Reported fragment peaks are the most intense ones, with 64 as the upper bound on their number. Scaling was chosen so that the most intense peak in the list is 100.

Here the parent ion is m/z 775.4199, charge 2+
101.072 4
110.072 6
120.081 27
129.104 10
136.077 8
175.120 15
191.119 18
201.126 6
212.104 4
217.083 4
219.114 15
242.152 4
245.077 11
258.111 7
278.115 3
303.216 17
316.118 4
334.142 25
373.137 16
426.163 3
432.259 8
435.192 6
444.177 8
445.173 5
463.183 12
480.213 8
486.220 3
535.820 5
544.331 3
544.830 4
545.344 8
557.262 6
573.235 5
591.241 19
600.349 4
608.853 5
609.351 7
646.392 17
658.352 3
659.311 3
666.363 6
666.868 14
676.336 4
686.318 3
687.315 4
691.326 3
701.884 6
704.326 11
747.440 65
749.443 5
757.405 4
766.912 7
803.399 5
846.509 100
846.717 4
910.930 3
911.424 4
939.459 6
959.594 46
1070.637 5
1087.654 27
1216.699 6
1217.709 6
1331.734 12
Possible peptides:
- FADEQIVTTLEKR 99%
Modifications: none; Elemental formula: C68H112N18O23; Monoisotopic mass: 1548.8148 Da; Share of listed intensity explained: 84%; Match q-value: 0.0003; Protein: Hydrogenase (C3Y92_00585, A0A4P6HHI9); Position in protein: 229-241; Measured neutral mass: 1548.825 Da; Termini: one end was not made by the enzyme; Residues whose order the peaks leave open: none
Marked peaks: immonium Q 101.07, immonium F 120.08, y1 175.12, a2 191.12, int(VT) 201.13, int(DE-CO) 217.08, b2 219.11, int(QI) 242.15, int(DE) 245.08, int(EQ) 258.11, y2 303.22, int(ADE) 316.12, b3 334.14, int(DEQ) 373.14, y3 432.26, a4 435.19, int(ADEQ) 444.18, b4-H2O 445.17, b4 463.18, int(DEQI) 486.22, y9-NH3^2+ 535.82, y9^2+ 544.33, y9^2+ M+1 544.83, y4 545.34, b5-H2O 573.24, b5 591.24, y10^2+ 608.85, y10^2+ M+1 609.35, y5 646.39, y11^2+ 666.36, a6 676.34, b6-H2O 686.32, y12^2+ 701.88, b6 704.33, y6 747.44, precursor-NH3^2+ 766.91, b7 803.40, y7 846.51, y8 959.59, y9 1087.65, y10 1216.70, y10 M+1 1217.71, y11 1331.73

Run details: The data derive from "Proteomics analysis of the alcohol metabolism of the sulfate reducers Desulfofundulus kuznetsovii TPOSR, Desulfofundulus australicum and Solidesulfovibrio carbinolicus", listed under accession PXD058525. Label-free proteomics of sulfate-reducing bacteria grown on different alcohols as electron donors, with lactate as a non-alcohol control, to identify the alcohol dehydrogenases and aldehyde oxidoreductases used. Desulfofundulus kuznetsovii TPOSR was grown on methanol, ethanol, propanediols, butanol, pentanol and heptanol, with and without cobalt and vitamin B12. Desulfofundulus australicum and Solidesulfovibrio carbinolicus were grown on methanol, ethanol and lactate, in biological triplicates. Peptides were produced with trypsin as the protease. These are HCD spectra acquired on Orbitrap Exploris 480.